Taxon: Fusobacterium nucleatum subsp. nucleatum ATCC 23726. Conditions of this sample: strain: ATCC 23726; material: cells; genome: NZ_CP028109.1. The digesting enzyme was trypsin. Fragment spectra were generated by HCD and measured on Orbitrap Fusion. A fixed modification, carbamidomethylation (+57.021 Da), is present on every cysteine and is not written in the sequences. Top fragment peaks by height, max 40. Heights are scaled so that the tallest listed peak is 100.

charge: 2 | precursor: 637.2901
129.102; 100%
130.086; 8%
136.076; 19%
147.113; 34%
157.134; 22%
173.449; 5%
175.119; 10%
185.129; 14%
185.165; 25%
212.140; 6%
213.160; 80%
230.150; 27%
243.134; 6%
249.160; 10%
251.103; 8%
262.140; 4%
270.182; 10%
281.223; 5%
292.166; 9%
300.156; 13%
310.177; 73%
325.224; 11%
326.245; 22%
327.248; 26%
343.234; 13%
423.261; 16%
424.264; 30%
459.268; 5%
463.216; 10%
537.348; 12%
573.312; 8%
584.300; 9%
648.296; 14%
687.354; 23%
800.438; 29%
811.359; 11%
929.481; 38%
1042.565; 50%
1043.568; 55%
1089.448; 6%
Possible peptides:
1) ALDYYGQSNDK, 99%
Modifications: none; Elemental formula: C55H80N14O21; Precursor mass error: +2.7 ppm; Protein: Tetratricopeptide repeat protein (HMPREF0397_1026, D5RCU1); Position in protein: 287-297; Measured neutral mass: 1272.566 Da
Annotation: y1-H2O at 129.102, y1 at 147.113, a2 at 157.134, imm. Y at 136.076, b2 at 185.129, y6 at 648.296, b3 at 300.156, b7 at 811.359, b4 at 463.216, y1-NH3 at 130.086, y9 at 1089.448, y2 at 262.140
Probable co-eluting peptide: TKLELNNVNAR [z=2] - y1 at 175.119, b2 at 230.150, b3 at 343.234, y4 at 459.268, y5 at 573.312, y6 at 687.354, y7 at 800.438, y8 at 929.481, y9 at 1042.565